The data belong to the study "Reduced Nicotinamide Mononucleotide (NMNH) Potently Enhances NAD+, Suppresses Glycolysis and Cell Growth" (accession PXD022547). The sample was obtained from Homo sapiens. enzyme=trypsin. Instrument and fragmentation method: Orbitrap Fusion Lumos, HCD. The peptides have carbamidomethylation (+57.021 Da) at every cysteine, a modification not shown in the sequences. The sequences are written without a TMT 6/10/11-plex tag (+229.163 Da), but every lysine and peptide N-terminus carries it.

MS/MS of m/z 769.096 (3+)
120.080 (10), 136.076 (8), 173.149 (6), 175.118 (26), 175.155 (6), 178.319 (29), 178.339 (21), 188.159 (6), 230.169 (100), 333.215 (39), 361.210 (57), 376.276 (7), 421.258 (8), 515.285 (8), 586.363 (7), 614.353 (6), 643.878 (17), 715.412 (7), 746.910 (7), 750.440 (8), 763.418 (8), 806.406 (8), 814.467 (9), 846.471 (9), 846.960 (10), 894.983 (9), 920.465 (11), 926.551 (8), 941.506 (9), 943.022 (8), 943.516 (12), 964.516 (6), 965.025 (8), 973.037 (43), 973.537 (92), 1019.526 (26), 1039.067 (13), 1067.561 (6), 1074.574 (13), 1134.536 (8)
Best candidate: MPGVTVKDVNQQEFVR [very strong]
Modifications: only the fixed ones
Molecular formula: C96[13C]8H171N25[15N]2O29S
Calculated monoisotopic mass: 2304.2666 Da
Bonds covered: 11 of 15
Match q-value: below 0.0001
Source protein: Small ribosomal subunit protein eS19 (RPS19, P39019)
Residues: 1-16
Species: Homo sapiens
Stretches of unproven order: P2-G3, Q11-E13, F14-V15
Fragment annotation:
* 230.169 = tag ion
* 973.537 = y15(2+) iso1
* 361.210 = b1
* 973.037 = y15(2+)
* 333.215 = a1
* 175.118 = y1
* 1019.526 = y8
* 643.878 = b8(2+)
* 943.516 = b13(2+) iso1
* 920.465 = y7
* 120.080 = imm(F)
* 814.467 = b6
* 846.471 = y12(2+)
* 421.258 = y3
* 806.406 = y6
* 1134.536 = y9
* 515.285 = b3
* 763.418 = precursor-17(3+)
* 750.440 = b10(2+)
* 965.025 = y15-17(2+) iso1
* 943.022 = b13(2+)
* 715.412 = b5
* 586.363 = b7(2+)
* 614.353 = b4
* 964.516 = y15-17(2+)